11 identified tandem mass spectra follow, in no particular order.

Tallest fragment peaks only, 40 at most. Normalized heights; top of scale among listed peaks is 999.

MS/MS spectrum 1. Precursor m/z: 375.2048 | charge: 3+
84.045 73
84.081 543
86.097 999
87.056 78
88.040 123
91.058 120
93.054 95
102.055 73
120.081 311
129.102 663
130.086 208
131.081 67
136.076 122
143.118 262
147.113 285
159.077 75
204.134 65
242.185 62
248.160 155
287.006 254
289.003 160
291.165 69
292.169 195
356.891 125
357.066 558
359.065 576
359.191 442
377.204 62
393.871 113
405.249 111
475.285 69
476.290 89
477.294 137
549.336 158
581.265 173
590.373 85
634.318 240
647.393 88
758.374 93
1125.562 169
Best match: KIYNDLETK
Probability correct: 99%
Competing matches: none
Backbone bonds with an ion: 6 of 8 | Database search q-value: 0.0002 | Measured neutral mass: 1122.593 Da
Annotated peaks:
y1: 147.113
y2: 248.160
y3: 377.204
b2: 242.185
b3: 405.249
b5: 634.318
y1-H2O: 129.102
y1-NH3: 130.086
y3-H2O: 359.191
immonium E-H2O: 84.045
immonium K-NH3: 84.081
immonium L/I: 86.097
immonium N: 87.056
immonium D: 88.040
immonium E: 102.055
immonium Y: 136.076

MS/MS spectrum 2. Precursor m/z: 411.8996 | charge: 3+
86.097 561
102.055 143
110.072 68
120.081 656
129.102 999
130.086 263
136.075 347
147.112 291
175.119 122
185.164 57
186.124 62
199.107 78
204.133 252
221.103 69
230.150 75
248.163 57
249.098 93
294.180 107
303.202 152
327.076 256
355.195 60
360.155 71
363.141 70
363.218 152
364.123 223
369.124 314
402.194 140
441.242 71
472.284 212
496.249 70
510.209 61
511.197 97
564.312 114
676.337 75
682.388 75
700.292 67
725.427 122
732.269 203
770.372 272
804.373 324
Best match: TKPTLENFVGK
Probability correct: 99%
Competing matches: none
Backbone bonds with an ion: 5 of 10 | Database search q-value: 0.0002 | Protein: alpha-L-rhamnosidase (Fjoh_4080, A5FCI1) | Measured neutral mass: 1232.677 Da
Annotated peaks:
y1: 147.112
y2: 204.133
y3: 303.202
y5: 564.312
b2: 230.150
y1-H2O: 129.102
y1-NH3: 130.086
y2-H2O: 186.124
immonium L/I: 86.097
immonium E: 102.055
immonium F: 120.081

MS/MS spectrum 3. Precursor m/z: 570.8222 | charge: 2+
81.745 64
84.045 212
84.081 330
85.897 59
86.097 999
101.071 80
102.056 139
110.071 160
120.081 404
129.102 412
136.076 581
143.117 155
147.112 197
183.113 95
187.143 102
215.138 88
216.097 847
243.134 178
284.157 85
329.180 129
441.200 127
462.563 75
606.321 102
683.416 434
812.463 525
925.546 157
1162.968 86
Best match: TNIELPAVQR
Probability correct: 90%
Competing matches: none
Backbone bonds with an ion: 3 of 9 | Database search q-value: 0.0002 | Measured neutral mass: 1139.630 Da
Annotated peaks:
y6: 683.416
y7: 812.463
y8: 925.546
b2: 216.097
b3: 329.180
b4-NH3: 441.200
internal IE-CO: 215.138
internal IE: 243.134
immonium E-H2O: 84.045
immonium L/I: 86.097
immonium Q: 101.071
immonium E: 102.056

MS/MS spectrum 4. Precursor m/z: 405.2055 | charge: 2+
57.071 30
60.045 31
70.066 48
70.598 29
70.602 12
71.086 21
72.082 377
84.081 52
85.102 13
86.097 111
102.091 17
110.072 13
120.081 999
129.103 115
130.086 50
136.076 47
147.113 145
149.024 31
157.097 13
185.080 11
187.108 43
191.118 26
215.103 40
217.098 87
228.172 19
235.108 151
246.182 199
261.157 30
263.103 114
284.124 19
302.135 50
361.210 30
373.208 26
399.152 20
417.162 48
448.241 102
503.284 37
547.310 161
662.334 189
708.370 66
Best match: FDVSDVK
Probability correct: 99%
Competing matches: none
Backbone bonds with an ion: 6 of 6 | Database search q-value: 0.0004 | Measured neutral mass: 808.396 Da
Annotated peaks:
y1: 147.113
y2: 246.182
y3: 361.210
y4: 448.241
y5: 547.310
y6: 662.334
b2: 263.103
y1-H2O: 129.103
y1-NH3: 130.086
y2-H2O: 228.172
a2: 235.108
internal VS: 187.108
internal DV: 215.103
internal DVS-H2O: 284.124
internal DVS: 302.135
internal DVSD: 417.162
immonium S: 60.045
immonium V: 72.082
immonium K-NH3: 84.081
immonium F: 120.081

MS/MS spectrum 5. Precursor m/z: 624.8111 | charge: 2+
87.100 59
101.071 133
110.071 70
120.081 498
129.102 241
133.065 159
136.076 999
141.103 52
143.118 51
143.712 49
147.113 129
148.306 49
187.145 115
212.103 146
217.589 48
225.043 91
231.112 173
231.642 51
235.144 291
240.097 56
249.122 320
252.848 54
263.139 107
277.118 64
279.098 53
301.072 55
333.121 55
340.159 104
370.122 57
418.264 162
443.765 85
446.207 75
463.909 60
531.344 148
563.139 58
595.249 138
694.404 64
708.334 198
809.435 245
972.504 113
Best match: EFYDYIGTLK
Probability correct: 99%
Competing matches: none
Backbone bonds with an ion: 6 of 9 | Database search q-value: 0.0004 | Measured neutral mass: 1247.608 Da
Annotated peaks:
y1: 147.113
y4: 418.264
y5: 531.344
y6: 694.404
y7: 809.435
y8: 972.504
b2: 277.118
y1-H2O: 129.102
a2: 249.122
internal YD: 279.098
immonium F: 120.081
immonium Y: 136.076

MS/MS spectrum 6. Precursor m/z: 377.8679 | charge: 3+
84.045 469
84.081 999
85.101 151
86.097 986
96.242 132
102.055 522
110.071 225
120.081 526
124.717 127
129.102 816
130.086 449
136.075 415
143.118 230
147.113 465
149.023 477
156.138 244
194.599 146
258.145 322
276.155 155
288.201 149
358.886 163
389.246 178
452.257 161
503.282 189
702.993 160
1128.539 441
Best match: KEELENLEK
Probability correct: 99%
Competing matches: none
Backbone bonds with an ion: 4 of 8 | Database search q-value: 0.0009 | Measured neutral mass: 1130.582 Da
Annotated peaks:
y1: 147.113
y2: 276.155
y4: 503.282
b2: 258.145
y1-H2O: 129.102
y1-NH3: 130.086
immonium E-H2O: 84.045
immonium K-NH3: 84.081
immonium L/I: 86.097
immonium E: 102.055

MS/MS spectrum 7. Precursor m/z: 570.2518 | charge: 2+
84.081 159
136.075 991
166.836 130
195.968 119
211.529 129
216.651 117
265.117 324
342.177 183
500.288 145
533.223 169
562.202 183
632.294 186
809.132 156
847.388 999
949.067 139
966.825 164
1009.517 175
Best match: YENTVDNER
Probability correct: 90%
Competing matches: none
Backbone bonds with an ion: 3 of 8 | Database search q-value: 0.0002 | Protein: MG2 domain-containing protein (Fjoh_1434, A5FK07) | Measured neutral mass: 1138.489 Da
Annotated peaks:
y4: 533.223
y5: 632.294
y7: 847.388
a2: 265.117
immonium Y: 136.075

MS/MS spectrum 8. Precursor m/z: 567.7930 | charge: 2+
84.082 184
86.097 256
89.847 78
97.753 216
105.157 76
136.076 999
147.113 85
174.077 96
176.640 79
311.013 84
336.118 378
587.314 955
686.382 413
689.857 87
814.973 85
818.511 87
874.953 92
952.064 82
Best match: GDYIVPTNQK
Probability correct: 90%
Competing matches: none
Backbone bonds with an ion: 4 of 9 | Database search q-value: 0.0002 | Protein: Zinc carboxypeptidase (SAMN05444388_10422, A0A1M5M340) | Measured neutral mass: 1133.571 Da
Annotated peaks:
y1: 147.113
y5: 587.314
y6: 686.382
b3: 336.118
immonium K-NH3: 84.082
immonium L/I: 86.097
immonium Y: 136.076

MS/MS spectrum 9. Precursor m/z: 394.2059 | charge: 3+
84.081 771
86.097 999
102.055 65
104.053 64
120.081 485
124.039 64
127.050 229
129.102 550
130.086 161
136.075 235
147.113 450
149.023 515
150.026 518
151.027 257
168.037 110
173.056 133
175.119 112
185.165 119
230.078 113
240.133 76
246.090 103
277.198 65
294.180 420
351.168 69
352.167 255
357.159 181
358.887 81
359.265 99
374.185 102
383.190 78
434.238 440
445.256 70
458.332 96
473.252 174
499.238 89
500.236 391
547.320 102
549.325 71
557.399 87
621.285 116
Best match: KMNVPTTDFK
Probability correct: 90%
Competing matches: none
Backbone bonds with an ion: 4 of 9 | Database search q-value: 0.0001 | Protein: DUF541 domain-containing protein (SAMN05444388_11433, A0A1M6XYU0) | Measured neutral mass: 1179.596 Da
Annotated peaks:
y1: 147.113
y2: 294.180
b3: 374.185
b4: 473.252
y1-H2O: 129.102
y1-NH3: 130.086
b3-NH3: 357.159
a4: 445.256
immonium K-NH3: 84.081
immonium M: 104.053
immonium F: 120.081

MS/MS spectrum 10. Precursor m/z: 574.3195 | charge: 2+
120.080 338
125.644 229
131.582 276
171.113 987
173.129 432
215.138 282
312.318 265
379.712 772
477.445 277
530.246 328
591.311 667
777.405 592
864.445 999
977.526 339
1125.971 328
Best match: VALSSVSTANAK
Probability correct: 90%
Competing matches: none
Backbone bonds with an ion: 4 of 11 | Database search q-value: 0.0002 | Protein: Alpha-mannosidase (BKM63_11265, A0A1J7C929) | Measured neutral mass: 1146.624 Da
Annotated peaks:
y6: 591.311
y8: 777.405
y9: 864.445
y10: 977.526
b2: 171.113

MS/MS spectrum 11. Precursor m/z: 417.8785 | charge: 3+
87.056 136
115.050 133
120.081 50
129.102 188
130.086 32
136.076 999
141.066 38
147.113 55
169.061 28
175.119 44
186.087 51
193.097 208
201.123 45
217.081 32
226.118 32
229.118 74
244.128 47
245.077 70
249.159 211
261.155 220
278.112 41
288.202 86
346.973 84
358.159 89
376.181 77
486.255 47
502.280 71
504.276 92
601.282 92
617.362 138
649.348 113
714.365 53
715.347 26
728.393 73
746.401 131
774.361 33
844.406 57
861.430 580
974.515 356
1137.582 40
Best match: GGYIDELKDNK
Probability correct: 99%
Competing matches: none
Backbone bonds with an ion: 9 of 10 | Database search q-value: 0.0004 | Measured neutral mass: 1250.614 Da
Annotated peaks:
y1: 147.113
y2: 261.155
y3: 376.181
y4: 504.276
y5: 617.362
y6: 746.401
y7: 861.430
y8: 974.515
y9: 1137.582
b2: 115.050
b3: 278.112
y1-H2O: 129.102
y1-NH3: 130.086
y2-NH3: 244.128
y6-H2O: 728.393
y7-NH3: 844.406
a2: 87.056
internal ID-CO: 201.123
internal DE-CO: 217.081
internal ID: 229.118
internal DE: 245.077
internal IDE: 358.159
internal DELK: 486.255
immonium Y: 136.076

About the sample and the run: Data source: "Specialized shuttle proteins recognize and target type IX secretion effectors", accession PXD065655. The sample was taken from Flavobacterium johnsoniae. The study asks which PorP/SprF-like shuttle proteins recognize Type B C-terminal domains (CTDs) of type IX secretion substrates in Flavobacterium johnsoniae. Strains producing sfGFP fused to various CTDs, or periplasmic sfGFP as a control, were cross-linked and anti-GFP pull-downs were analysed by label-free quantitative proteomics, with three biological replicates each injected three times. Protease: trypsin. Analysis was carried out on Q Exactive Plus. Processing: isotope clusters collapsed and converted to charge 1; other peaks left as measured.